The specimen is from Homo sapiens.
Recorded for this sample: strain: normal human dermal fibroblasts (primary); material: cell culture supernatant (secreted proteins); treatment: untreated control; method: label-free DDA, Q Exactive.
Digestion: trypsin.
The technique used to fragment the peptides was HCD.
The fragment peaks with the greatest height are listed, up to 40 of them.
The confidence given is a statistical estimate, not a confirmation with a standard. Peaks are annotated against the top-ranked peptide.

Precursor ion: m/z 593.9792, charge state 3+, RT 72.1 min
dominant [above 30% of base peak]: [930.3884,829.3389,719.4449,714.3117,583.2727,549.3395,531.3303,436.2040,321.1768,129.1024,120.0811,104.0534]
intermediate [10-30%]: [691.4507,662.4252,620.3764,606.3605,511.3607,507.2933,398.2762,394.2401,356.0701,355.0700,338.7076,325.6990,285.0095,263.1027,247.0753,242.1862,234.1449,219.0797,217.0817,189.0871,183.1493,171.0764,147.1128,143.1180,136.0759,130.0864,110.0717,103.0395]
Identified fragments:
* 147.1128 = y1+
* 234.1449 = y2+
* 321.1768 = y3+
* 436.2040 = y4+
* 583.2727 = y5+
* 714.3117 = y6+
* 829.3389 = y7+
* 930.3884 = y8+
* 129.1024 = y1-H2O+
* 130.0864 = y1-NH3+
* 549.3395 = b5-H2O+
* 662.4252 = b6-H2O+
* 719.4449 = b7-H2O+
* 189.0871 = internal-TD-CO
* 217.0817 = internal-TD
* 219.0797 = internal-DM-CO
* 242.1862 = internal-LK
* 247.0753 = internal-DM
* 263.1027 = internal-FD
* 398.2762 = internal-KVLG
* 104.0534 = immonium M
* 120.0811 = immonium F
Sequences that fit:
- EPLKVLGITDMFDSSK, confident
Chemical formula: C79H130N18O26S; Calculated mass: 1778.9124 Da; Protein: Glia-derived nexin (SERPINE2, P07093); Organism: Homo sapiens; Neutral mass: 1778.916 Da; Residues whose order the peaks leave open: E1-I8